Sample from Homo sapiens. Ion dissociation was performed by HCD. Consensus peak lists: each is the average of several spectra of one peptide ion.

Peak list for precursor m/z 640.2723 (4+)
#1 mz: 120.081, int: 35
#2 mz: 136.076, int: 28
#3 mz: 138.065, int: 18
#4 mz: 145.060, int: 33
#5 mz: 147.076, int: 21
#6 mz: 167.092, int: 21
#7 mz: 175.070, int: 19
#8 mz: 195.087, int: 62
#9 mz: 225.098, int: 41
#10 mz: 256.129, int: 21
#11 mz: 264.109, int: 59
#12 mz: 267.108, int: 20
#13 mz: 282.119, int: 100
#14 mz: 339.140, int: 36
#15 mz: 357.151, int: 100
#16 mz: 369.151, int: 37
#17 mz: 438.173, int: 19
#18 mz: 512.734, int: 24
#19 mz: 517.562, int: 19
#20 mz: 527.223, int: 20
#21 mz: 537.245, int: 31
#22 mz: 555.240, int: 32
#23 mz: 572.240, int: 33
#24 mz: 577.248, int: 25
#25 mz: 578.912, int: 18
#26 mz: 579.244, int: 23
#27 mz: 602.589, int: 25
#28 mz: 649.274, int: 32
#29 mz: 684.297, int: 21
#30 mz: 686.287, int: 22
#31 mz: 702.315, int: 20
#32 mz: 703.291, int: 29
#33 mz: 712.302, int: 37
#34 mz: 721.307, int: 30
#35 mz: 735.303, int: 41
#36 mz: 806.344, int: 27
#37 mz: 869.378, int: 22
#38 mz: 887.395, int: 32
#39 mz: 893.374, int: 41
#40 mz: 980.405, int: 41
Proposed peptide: SGHSSVFGQHESGSGHSSAYSQHGSG, 0.99
Modifications: none | Share of listed intensity explained: 83% | Bonds covered: 15 of 25 | Taxon: Homo sapiens | Order taken from the database: S1-G2, S5-F7, G8-Q9, S12-G13, S14-G15, S21-Q22, H23-G26
Labelled peaks: immonium F = 120.081; immonium Y = 136.076; b2 = 145.060; internal-SS-CO = 147.076; internal-GH-CO = 167.092; internal-SS = 175.070; internal-GH = 195.087; internal-HS = 225.098; b3-H2O = 264.109; internal-HE = 267.108; b3 = 282.119; y4-H2O = 339.140; y4 = 357.151; b4 = 369.151; b5-H2O = 438.173; b10++ = 512.734; b6-H2O = 537.245; y6 = 572.240; b11++ = 577.248; b13++ = 649.274; b7 = 702.315; y15++ = 703.291; b15-H2O++ = 712.302; b15++ = 721.307; y7 = 735.303; y8 = 806.344; b9-H2O = 869.378; b9 = 887.395; y9 = 893.374; y10 = 980.405